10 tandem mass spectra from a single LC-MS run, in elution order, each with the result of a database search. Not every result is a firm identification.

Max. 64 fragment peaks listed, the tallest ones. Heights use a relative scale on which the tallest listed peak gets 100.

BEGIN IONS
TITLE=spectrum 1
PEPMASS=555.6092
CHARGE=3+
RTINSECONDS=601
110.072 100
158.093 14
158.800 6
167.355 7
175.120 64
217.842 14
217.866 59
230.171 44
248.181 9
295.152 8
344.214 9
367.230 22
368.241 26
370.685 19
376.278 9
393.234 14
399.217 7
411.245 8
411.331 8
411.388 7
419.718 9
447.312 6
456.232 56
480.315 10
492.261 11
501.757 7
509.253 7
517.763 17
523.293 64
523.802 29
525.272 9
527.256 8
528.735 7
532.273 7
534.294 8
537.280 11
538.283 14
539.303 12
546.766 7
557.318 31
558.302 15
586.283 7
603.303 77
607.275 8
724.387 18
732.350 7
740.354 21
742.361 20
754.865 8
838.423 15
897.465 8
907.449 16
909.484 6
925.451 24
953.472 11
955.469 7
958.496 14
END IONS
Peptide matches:
1) (tmt)-HLEN(deam)NSHFGSHR, probability 0.85
2) (tmt)-HLENN(deam)SHFGSHR, probability 0.15
Precursor mass error: +2.4 ppm; Matched intensity: 50%; Organism: Rattus norvegicus
Identified fragments under the best match:
immonium H 110.072
y1-NH3 158.093
y1 175.120
cleaved tag 230.171
y2-NH3 295.152
b1 367.230
y6²⁺ 370.685
b5²⁺ 419.718
y4 456.232
b2 480.315
y9²⁺ 528.735
y5 603.303
b4 724.387
y6 740.354
b5 838.423
a6 897.465
b6-H2O 907.449
b6 925.451

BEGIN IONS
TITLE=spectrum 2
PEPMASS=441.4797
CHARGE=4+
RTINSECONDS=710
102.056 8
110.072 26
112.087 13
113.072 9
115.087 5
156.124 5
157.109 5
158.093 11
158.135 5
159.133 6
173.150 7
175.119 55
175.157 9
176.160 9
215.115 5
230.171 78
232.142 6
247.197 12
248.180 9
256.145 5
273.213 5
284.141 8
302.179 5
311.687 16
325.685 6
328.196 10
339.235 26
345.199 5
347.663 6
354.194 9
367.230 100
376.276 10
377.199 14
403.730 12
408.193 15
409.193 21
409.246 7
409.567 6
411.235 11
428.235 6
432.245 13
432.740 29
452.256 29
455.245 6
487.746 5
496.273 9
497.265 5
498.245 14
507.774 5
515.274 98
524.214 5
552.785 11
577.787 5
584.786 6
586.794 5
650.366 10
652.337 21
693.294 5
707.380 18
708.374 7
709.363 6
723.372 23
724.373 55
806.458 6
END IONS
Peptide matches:
1) (tmt)-HEVGHIDNSM(ox)K(tmt) + a sodium ion in place of a proton (+21.982 Da) (site open), probability 0.90
Identified fragments:
immonium E 102.056
immonium H 110.072
cleaved tag 230.171
a1 339.235
b1 367.230
y1 376.276
y6²⁺ 487.746
b2 496.273
y8-CH4SO²⁺ 552.785
y8²⁺ 584.786

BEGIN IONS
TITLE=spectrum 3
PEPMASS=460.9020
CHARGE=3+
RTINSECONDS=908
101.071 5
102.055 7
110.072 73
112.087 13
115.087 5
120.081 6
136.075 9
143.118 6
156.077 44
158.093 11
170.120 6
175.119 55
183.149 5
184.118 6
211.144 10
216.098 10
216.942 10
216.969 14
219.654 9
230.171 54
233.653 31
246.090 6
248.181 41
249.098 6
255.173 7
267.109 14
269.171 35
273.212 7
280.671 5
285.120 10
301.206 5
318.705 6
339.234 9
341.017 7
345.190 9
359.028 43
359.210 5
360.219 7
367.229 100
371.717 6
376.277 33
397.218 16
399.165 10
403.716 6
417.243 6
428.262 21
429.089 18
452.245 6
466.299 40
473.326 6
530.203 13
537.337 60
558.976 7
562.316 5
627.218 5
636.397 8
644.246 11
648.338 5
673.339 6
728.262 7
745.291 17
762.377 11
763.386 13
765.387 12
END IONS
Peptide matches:
1) (tmt)-HVAVTNMNEH, probability 0.99
Precursor mass error: +1.7 ppm; Matched intensity: 55%
Identified fragments:
immonium E 102.055
immonium H 110.072
y1 156.077
b1²⁺ 184.118
int(TN) 216.098
cleaved tag 230.171
b2²⁺ 233.653
int(NM) 246.090
y2-H2O 267.109
b3²⁺ 269.171
y2 285.120
b4²⁺ 318.705
a1 339.234
b1 367.229
y3 399.165
b6-H2O²⁺ 417.243
b2 466.299
y4 530.203
b3 537.337
y5-NH3 627.218
b4 636.397
y5 644.246
y6-NH3 728.262
y6 745.291

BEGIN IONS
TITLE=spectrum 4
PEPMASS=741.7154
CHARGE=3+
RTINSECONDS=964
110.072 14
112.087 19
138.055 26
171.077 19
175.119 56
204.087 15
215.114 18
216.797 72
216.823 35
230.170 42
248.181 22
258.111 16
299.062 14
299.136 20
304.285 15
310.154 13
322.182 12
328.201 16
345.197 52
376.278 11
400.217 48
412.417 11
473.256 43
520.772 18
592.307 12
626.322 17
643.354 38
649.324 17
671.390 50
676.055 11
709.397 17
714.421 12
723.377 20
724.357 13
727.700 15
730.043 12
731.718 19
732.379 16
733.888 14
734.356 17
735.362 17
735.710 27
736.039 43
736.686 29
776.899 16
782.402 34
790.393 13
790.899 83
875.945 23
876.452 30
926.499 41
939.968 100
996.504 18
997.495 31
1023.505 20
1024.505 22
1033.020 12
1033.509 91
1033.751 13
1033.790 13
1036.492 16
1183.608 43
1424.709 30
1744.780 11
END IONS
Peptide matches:
1) (tmt)-DGAP(ox)GRP(ox)GAP(ox)GSP(ox)GLP(ox)GQIGR, probability 0.55
Identified fragments:
immonium R-NH3 112.087
int(P(ox)G) 171.077
y1 175.119
y2-NH3 215.114
cleaved tag 230.170
int(P(ox)GS) 258.111
int(P(ox)GQ) 299.136
y6²⁺ 322.182
y3-NH3 328.201
b1 345.197
b6²⁺ 400.217
b3 473.256
b9²⁺ 520.772
y12²⁺ 592.307
y6-NH3 626.322
y6 643.354
b12²⁺ 649.324
b14²⁺ 734.356
parent-H2O³⁺ 735.710
parent-NH3³⁺ 736.039
b6-NH3 782.402
b15²⁺ 790.899
y9 926.499
b18²⁺ 939.968
b19²⁺ 996.504
b9-NH3 1023.505
b9-NH3 isotope 1024.505
y12 1183.608
y15 1424.709

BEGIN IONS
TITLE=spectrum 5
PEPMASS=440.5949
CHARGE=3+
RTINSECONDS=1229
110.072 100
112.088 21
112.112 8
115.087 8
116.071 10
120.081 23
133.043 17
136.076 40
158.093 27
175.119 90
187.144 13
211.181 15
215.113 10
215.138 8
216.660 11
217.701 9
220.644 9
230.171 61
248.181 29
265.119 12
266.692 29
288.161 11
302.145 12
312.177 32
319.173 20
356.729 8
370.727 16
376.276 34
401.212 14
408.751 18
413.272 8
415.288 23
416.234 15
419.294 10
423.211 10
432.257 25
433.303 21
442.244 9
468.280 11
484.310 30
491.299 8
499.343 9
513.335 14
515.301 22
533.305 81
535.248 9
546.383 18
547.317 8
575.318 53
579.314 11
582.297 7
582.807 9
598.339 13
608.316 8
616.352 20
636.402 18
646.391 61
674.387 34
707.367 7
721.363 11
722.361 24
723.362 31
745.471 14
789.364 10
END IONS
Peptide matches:
1) K(tmt)GC(cam)VITISGR, probability 0.85
2) (tmt)-KGC(cam)VITISGR, probability 0.10
Precursor mass error: +2.6 ppm; Matched intensity: 39%; Organism: Rattus norvegicus
Identified fragments under the best match:
immonium R-NH3 112.088
immonium C(cam) 133.043
y1-NH3 158.093
y1 175.119
y2-NH3 215.113
cleaved tag 230.171
b3²⁺ 288.161
y3-NH3 302.145
y3 319.173
b2 415.288
y4 432.257
y5 533.305
b3 575.318
y6 646.391
b4 674.387

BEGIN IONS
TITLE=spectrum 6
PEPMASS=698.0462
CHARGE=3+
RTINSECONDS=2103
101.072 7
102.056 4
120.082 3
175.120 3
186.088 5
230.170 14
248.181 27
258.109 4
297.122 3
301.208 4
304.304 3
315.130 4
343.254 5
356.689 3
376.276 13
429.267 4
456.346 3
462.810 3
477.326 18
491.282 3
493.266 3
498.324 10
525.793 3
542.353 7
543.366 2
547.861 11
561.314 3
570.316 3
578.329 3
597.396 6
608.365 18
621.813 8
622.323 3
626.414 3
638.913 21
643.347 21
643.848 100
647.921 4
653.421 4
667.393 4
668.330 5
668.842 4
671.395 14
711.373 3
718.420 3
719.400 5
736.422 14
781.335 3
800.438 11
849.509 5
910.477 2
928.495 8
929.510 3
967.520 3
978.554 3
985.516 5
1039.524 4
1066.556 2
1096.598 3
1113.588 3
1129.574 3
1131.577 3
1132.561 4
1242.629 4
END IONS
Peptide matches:
1) (tmt)-AQLEEQGQELQMTK(tmt) isolated at M+1, probability 0.99
Matched intensity: 36%; Organism: Rattus norvegicus
Identified fragments:
immonium Q 101.072
immonium E 102.056
cleaved tag 230.170
int(EQG-H2O) 297.122
b1 301.208
int(EQG) 315.130
y1 376.276
b2 429.267
y2 477.326
b3 542.353
y3 608.365
b4 671.395
y4-H2O 718.420
y4-NH3 719.400
y4 736.422
b5 800.438
y5 849.509
b6-H2O 910.477
b6 928.495
y6 978.554
b7 985.516
b8 1113.588
b9 1242.629

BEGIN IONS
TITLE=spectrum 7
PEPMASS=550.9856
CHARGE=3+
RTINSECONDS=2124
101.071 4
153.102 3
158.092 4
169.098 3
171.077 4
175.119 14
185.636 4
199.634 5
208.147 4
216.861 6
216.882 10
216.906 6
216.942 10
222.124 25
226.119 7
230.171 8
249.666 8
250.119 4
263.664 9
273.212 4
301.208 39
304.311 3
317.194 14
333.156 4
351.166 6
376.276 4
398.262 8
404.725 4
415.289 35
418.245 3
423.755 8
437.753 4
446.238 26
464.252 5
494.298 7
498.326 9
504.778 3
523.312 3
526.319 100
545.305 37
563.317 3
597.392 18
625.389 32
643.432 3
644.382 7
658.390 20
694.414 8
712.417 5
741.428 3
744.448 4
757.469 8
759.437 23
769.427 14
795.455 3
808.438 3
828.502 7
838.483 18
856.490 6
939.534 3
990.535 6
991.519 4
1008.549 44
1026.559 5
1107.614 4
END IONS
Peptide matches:
1) (tmt)-APQVST(-h2o)PTLVEAAR, probability 0.85
Precursor mass error: +2.8 ppm; Matched intensity: 66%; Organism: Rattus norvegicus
Identified fragments:
immonium Q 101.071
y1-NH3 158.092
int(ST(-h2o)) 171.077
y1 175.119
int(PQ) 226.119
cleaved tag 230.171
a1 273.212
b1 301.208
y3 317.194
b2 398.262
y4 446.238
a3 498.326
y10-H2O²⁺ 504.778
b3 526.319
y5 545.305
y11²⁺ 563.317
a4 597.392
b4 625.389
y6 658.390
b5-H2O 694.414
b5 712.417
y7-H2O 741.428
y7 759.437
b6 795.455
y8-H2O 838.483
y8 856.490
y9 939.534
y10-H2O 1008.549
y10 1026.559
y11-H2O 1107.614

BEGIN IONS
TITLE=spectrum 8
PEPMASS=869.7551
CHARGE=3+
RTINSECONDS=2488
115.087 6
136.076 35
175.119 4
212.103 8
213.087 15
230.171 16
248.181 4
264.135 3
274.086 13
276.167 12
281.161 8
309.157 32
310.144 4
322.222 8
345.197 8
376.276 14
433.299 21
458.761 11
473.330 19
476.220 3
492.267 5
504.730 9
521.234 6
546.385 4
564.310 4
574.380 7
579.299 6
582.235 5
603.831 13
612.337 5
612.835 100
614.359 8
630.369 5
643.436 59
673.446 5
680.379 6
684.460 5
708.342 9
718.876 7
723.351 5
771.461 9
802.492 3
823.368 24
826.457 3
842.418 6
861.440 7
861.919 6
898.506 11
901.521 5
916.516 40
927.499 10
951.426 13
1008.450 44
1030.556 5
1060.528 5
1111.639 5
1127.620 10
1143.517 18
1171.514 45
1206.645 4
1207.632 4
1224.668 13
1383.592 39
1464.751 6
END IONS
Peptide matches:
1) (tmt)-DFSEDQGYPDPPNP(ox)C(cam)PLGK(tmt), probability 0.90
Precursor mass error: +2.7 ppm; Matched intensity: 75%; Organism: Rattus norvegicus
Identified fragments:
immonium Y 136.076
int(PN) 212.103
int(PD) 213.087
cleaved tag 230.171
int(P(ox)C(cam)) 274.086
int(PPN) 309.157
y4²⁺ 322.222
b1 345.197
y1 376.276
y2 433.299
y6²⁺ 458.761
b2 492.267
int(PDPPN) 521.234
y3 546.385
y8²⁺ 564.310
b3 579.299
int(PPNP(ox)C(cam)) 582.235
y9²⁺ 612.835
y4 643.436
b4 708.342
y11²⁺ 718.876
b5 823.368
y6 916.516
b6 951.426
b7 1008.450
y7 1030.556
y8 1127.620
a8 1143.517
b8 1171.514
y9-NH3 1207.632
y9 1224.668
b10 1383.592

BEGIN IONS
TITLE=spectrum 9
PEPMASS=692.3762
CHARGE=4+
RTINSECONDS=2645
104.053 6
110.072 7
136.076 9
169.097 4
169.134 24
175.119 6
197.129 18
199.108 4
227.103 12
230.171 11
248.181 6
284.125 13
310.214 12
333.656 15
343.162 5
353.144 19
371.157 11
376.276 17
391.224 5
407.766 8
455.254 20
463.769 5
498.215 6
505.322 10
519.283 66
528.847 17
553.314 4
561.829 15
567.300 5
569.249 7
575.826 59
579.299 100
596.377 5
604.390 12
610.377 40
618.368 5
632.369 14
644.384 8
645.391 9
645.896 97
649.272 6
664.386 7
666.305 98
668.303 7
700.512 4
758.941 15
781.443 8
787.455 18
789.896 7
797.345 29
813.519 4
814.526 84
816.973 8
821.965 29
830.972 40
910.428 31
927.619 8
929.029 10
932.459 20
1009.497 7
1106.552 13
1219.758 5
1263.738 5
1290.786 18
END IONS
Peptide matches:
1) (tmt)-LK(tmt)PSTAYAPEGSPVLMPAYC(cam)R, probability 0.99
Precursor mass error: +3.9 ppm; Matched intensity: 53%; Organism: Rattus norvegicus
Identified fragments:
immonium M 104.053
immonium Y 136.076
int(AP) 169.097
int(PV-CO) 169.134
y1 175.119
int(PV) 197.129
int(PE-CO) 199.108
int(PE) 227.103
cleaved tag 230.171
int(PEG) 284.125
int(PVL) 310.214
y5²⁺ 333.656
int(PEGS) 371.157
y3 498.215
b6²⁺ 528.847
y4 569.249
b7²⁺ 610.377
b8²⁺ 645.896
y5-NH3 649.272
y5 666.305
b2 700.512
b10²⁺ 758.941
b11²⁺ 787.455
y6 797.345
b12-H2O²⁺ 821.965
b12²⁺ 830.972
y7 910.428
b14²⁺ 929.029
y8 1009.497
y9 1106.552
b7 1219.758
b8 1290.786

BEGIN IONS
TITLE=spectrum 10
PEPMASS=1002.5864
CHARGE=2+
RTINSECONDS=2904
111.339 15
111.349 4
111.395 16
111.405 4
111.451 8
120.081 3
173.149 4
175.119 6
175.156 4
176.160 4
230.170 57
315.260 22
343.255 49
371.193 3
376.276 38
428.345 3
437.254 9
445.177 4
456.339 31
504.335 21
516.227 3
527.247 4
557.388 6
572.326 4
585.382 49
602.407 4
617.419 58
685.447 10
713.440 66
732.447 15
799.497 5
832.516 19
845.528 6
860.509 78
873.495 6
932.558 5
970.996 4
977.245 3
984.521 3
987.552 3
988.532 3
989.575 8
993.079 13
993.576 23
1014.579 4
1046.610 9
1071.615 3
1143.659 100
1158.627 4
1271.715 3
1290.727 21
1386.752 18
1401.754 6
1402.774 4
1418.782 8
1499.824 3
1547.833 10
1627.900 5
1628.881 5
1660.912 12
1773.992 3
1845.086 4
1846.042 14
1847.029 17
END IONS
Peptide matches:
1) (tmt)-ILEQFPGGSIDLQK(tmt) isolated at M+1, probability 0.99
Matched intensity: 84%; Organism: Rattus norvegicus
Identified fragments:
immonium F 120.081
cleaved tag 230.170
a1 315.260
b1 343.255
int(LEQ) 371.193
y1 376.276
a2 428.345
b2 456.339
y2 504.335
int(PGGSID) 527.247
a3 557.388
y9²⁺ 572.326
b3 585.382
y3 617.419
a4 685.447
b4 713.440
y4 732.447
a5 832.516
y5 845.528
b5 860.509
y6 932.558
y7 989.575
parent-H2O²⁺ 993.079
parent-NH3²⁺ 993.576
b7 1014.579
y8 1046.610
b8 1071.615
y9 1143.659
b9 1158.627
b10 1271.715
y10 1290.727
b11 1386.752
y11-NH3 1401.754
y11 1418.782
b12 1499.824
y12 1547.833
b13 1627.900
y13 1660.912

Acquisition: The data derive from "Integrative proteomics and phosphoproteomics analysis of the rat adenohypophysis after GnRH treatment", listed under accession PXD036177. The sample originates from Rattus norvegicus. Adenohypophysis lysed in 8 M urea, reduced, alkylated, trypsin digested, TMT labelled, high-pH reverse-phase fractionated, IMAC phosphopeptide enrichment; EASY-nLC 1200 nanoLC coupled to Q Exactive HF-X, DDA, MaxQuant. Experimental condition: material: adenohypophysis; multiplexed conditions: negative control and GnRH (gonadorelin) treated. Protein cleavage by trypsin. For these spectra the fragmentation method was HCD.